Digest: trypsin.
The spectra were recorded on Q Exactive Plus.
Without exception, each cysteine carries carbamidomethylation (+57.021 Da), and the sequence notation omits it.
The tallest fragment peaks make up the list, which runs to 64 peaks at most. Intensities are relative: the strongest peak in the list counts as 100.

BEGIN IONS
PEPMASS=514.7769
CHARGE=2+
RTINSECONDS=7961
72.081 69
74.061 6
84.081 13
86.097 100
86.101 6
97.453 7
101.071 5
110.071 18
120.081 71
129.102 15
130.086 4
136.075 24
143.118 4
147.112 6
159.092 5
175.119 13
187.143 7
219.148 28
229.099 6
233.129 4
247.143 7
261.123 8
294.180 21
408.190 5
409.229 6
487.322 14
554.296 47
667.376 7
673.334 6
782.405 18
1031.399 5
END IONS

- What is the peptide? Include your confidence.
  VFDIPYFK
ID confidence: 0.99

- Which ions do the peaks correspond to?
  imm. V = 72.081, imm. K-NH3 = 84.081, imm. L/I = 86.097, imm. F = 120.081, y1-H2O+ = 129.102, y1-NH3+ = 130.086, imm. Y = 136.075, y1+ = 147.112, a2+ = 219.148, internal-PY-CO = 233.129, b2+ = 247.143, internal-PY = 261.123, y2+ = 294.180, internal-PYF = 408.190, y4+ = 554.296, y5+ = 667.376, y6+ = 782.405

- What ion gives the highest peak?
  The peak at m/z 86.097 belongs to imm. L/I, i.e. the immonium ion of leucine or isoleucine.

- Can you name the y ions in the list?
  y1, y2, y4, y5 and y6.